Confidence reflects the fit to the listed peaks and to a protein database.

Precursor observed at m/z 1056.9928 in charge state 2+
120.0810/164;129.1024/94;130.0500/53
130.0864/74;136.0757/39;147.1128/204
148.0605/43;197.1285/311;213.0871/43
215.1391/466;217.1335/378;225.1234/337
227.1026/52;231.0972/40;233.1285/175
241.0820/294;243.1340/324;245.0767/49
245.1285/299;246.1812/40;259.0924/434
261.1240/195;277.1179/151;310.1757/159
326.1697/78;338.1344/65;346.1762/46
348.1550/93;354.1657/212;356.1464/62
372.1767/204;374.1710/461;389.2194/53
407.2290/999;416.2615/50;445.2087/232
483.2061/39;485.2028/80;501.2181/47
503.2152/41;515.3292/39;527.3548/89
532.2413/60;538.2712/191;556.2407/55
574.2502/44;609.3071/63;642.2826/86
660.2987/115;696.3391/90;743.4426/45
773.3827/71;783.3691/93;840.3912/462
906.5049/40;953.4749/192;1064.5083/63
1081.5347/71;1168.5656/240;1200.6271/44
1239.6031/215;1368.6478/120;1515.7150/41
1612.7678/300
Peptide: ELEEPFEASQIGSSAMPYK [high]
PTMs: none
Molecular formula: C93H141N21O33S
Theoretical neutral mass: 2111.9721 Da
Intensity explained: 87%
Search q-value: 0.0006
Residues the ladder does not order: E1-L2
Ion assignments:
120.0810/164 "immonium F";129.1024/94 "y1-H2O";130.0500/53 "unassigned"
130.0864/74 "y1-NH3";136.0757/39 "immonium Y";147.1128/204 "y1"
148.0605/43 "unassigned";197.1285/311 "unassigned";213.0871/43 "unassigned"
215.1391/466 "a2";217.1335/378 "int. PF-CO";225.1234/337 "b2-H2O"
227.1026/52 "int. EP";231.0972/40 "int. EE-CO";233.1285/175 "int. PY-CO"
241.0820/294 "int. EE-H2O";243.1340/324 "b2";245.0767/49 "unassigned"
245.1285/299 "int. PF";246.1812/40 "unassigned";259.0924/434 "int. EE"
261.1240/195 "int. PY";277.1179/151 "int. FE";310.1757/159 "y2"
326.1697/78 "unassigned";338.1344/65 "int. EEP-H2O";346.1762/46 "unassigned"
348.1550/93 "int. FEA";354.1657/212 "b3-H2O";356.1464/62 "int. EEP"
372.1767/204 "b3";374.1710/461 "int. EPF";389.2194/53 "y3-H2O"
407.2290/999 "y3";416.2615/50 "unassigned";445.2087/232 "int. PFEA"
483.2061/39 "b4-H2O";485.2028/80 "unassigned";501.2181/47 "b4"
503.2152/41 "int. EEPF";515.3292/39 "unassigned";527.3548/89 "unassigned"
532.2413/60 "int. PFEAS";538.2712/191 "y4";556.2407/55 "unassigned"
574.2502/44 "unassigned";609.3071/63 "y5";642.2826/86 "unassigned"
660.2987/115 "int. PFEASQ";696.3391/90 "y6";743.4426/45 "unassigned"
773.3827/71 "unassigned";783.3691/93 "y7";840.3912/462 "y8"
906.5049/40 "unassigned";953.4749/192 "y9";1064.5083/63 "y10-NH3"
1081.5347/71 "y10";1168.5656/240 "y11";1200.6271/44 "unassigned"
1239.6031/215 "y12";1368.6478/120 "y13";1515.7150/41 "y14"
1612.7678/300 "y15"

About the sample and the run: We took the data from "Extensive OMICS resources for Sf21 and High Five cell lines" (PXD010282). Organisms in this study: Spodoptera frugiperda and Trichoplusia ni. Recorded for this sample: strain: Sf21; material: cells; extract: tryptic peptides, high pH reversed-phase prefractionated; method: MaxQuant Andromeda peak list, HCD FTMS. The digestion used trypsin. The peak lists were processed by MaxQuant, which moves fragments of known charge to their 1+ m/z.